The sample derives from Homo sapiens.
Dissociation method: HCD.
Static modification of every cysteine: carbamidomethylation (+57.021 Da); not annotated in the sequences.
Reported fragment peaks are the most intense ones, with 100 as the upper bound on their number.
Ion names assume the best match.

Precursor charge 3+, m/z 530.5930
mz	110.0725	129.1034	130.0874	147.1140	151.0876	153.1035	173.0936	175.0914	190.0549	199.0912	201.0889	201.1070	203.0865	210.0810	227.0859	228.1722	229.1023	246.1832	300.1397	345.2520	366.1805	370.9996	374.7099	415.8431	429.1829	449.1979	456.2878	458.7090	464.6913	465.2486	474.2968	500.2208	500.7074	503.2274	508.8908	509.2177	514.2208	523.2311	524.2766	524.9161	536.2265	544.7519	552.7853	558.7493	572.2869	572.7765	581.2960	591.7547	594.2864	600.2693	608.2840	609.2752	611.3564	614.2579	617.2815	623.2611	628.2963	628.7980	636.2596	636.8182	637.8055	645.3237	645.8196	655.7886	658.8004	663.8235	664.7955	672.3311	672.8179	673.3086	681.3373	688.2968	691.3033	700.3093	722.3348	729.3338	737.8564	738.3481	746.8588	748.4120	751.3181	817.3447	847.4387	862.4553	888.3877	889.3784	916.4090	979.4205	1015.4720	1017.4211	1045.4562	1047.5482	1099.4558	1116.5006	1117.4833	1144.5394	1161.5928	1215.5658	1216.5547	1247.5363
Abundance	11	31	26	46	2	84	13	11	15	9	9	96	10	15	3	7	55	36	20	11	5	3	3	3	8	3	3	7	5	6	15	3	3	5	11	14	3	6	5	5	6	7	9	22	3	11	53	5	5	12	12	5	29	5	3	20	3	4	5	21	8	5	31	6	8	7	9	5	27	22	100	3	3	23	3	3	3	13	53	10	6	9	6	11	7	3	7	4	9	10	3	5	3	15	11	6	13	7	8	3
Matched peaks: immonium H (110.0725), y1-H2O (129.1034), y1-NH3 (130.0874), y1 (147.1140), internal AE-CO (173.0936), internal MA-CO (175.0914), internal AE (201.0889), a2 (201.1070), internal MA (203.0865), y2-H2O (228.1722), b2 (229.1023), y2 (246.1832), b3 (300.1397), y3 (345.2520), internal HEV (366.1805), y6^2+ (374.7099), b4 (429.1829), y4-H2O (456.2878), internal HEVV (465.2486), y4 (474.2968), y9^2+ (524.2766), prec-NH3^3+ (524.9161), y10^2+ (552.7853), y11-H2O^2+ (572.2869), y11^2+ (581.2960), y5 (611.3564), b12-H2O^2+ (614.2579), b12^2+ (623.2611), y12-H2O^2+ (636.8182), y12^2+ (645.8196), y13-H2O^2+ (672.3311), y13-NH3^2+ (672.8179), y13^2+ (681.3373), b14^2+ (722.3348), y14-H2O^2+ (737.8564), y14-NH3^2+ (738.3481), y14^2+ (746.8588), y6 (748.4120), y7 (862.4553), b10 (979.4205), y9 (1047.5482), b11-NH3 (1099.4558), y11 (1161.5928)
Peptide matches: {"PMAEGGGQNHHEVVK": "very high, 99%"}
PTMs: none
Chemical formula: C66H104N22O22S
Backbone bonds with an ion: 13 of 14
Protein match: Vascular endothelial growth factor A, long form (VEGFA, P15692)
Organism: Homo sapiens
Observed mass: 1588.757 Da